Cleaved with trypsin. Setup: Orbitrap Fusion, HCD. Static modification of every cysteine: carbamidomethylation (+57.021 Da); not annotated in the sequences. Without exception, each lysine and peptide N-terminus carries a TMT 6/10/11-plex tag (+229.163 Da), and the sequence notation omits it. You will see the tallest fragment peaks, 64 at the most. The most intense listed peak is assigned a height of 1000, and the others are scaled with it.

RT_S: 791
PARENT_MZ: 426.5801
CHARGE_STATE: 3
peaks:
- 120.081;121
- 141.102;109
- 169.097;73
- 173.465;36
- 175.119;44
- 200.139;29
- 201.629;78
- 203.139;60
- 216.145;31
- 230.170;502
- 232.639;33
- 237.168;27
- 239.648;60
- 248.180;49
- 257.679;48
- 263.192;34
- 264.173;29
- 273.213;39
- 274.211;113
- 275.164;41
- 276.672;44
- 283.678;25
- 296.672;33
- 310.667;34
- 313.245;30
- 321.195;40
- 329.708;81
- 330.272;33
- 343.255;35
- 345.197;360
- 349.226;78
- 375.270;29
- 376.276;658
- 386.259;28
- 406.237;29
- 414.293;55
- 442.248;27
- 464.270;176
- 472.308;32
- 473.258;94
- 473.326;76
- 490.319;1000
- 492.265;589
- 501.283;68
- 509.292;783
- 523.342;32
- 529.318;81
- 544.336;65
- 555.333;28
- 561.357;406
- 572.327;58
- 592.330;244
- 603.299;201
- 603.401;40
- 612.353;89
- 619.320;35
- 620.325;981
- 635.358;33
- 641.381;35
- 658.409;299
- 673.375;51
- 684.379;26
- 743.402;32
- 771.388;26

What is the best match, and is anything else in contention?
DFQPANK
Reliability: 99%

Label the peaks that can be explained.
imm(F) (120.08) | int PA-CO (141.10) | int PA (169.10) | tag ion (230.17) | y4-NH3^2 (321.20) | y4^2 (329.71) | b1 (345.20) | y1 (376.28) | a2 (464.27) | y2-H2O (472.31) | y2 (490.32) | b2 (492.27) | y3 (561.36) | a3 (592.33) | b3-NH3 (603.30) | b3 (620.33) | y4-NH3 (641.38) | y4 (658.41) | b5-NH3 (771.39)

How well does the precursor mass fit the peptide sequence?
Using the theoretical m/z of 426.5800, one obtains an error of +0.3 ppm.

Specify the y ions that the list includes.
y1, y2, y3 and y4.